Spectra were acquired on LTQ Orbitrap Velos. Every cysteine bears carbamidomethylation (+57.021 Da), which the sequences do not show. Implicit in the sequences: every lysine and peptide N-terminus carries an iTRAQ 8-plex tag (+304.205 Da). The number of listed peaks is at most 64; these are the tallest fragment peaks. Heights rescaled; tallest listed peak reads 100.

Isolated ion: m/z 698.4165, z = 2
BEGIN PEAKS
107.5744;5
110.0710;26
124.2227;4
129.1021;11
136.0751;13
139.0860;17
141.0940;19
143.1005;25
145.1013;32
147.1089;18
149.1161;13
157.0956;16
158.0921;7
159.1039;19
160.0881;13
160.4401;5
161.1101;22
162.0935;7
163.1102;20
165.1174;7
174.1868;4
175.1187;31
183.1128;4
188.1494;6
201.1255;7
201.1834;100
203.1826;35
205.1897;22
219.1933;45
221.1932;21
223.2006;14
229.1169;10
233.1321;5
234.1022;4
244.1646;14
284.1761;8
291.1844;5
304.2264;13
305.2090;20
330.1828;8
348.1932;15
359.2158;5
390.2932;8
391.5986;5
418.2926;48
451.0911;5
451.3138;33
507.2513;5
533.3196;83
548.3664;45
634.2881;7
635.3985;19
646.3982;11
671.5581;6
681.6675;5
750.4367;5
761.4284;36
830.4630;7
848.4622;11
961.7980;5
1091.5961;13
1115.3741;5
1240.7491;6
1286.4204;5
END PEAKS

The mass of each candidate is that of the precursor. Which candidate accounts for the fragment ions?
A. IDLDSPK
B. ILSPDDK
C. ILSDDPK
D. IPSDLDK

Answer: A
Matched fragment ions of the b and y series: 8 for A, 3 for B, 4 for C and 3 for D.

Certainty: confident, 99%
Ions assigned:
451.3138 y(1)
548.3664 y(2)
635.3985 y(3)
418.2926 b(1)
533.3196 b(2)
646.3982 b(3)
761.4284 b(4)
848.4622 b(5)
305.2090 intact tag